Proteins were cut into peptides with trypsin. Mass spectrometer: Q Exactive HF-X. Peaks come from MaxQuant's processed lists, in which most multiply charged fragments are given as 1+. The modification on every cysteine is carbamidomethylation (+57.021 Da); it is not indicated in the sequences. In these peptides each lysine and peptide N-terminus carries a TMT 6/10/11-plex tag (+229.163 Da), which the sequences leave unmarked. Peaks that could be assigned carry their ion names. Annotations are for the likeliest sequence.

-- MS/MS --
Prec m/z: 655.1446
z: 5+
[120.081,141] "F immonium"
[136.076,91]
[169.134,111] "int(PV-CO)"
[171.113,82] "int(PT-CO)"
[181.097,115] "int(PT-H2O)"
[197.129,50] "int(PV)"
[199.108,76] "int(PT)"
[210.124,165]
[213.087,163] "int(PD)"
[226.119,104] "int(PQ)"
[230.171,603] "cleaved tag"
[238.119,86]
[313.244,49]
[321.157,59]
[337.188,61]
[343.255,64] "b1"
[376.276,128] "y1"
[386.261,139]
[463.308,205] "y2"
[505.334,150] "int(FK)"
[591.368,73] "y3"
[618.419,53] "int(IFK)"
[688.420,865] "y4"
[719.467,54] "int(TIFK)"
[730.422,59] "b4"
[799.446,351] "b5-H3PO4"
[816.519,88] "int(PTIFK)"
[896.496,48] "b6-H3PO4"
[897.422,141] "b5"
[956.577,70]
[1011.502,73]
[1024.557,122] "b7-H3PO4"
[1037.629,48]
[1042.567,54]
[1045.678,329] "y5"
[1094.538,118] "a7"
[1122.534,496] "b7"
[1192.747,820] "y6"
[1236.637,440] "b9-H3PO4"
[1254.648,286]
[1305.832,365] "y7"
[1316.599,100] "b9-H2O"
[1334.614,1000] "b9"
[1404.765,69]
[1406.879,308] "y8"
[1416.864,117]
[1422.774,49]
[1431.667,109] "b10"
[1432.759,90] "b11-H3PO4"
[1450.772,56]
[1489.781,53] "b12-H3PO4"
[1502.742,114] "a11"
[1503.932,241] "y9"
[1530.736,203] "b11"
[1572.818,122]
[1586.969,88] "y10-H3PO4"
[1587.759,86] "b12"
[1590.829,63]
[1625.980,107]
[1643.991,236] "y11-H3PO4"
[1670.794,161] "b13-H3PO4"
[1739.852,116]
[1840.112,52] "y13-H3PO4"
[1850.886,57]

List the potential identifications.
IACRS(+79.97)PQPDPVGT(+79.97)PTIFKPQSK (confident, 99%)

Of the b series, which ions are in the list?
b1, b4, b5, b7, b9, b10, b11 and b12.

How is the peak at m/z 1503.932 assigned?
The peak at m/z 1503.932 is y9: the last 9 residues (PTIFKPQSK), charge 1+.

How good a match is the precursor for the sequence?
The theoretical value, m/z 655.1442, yields a relative error of +0.6 ppm.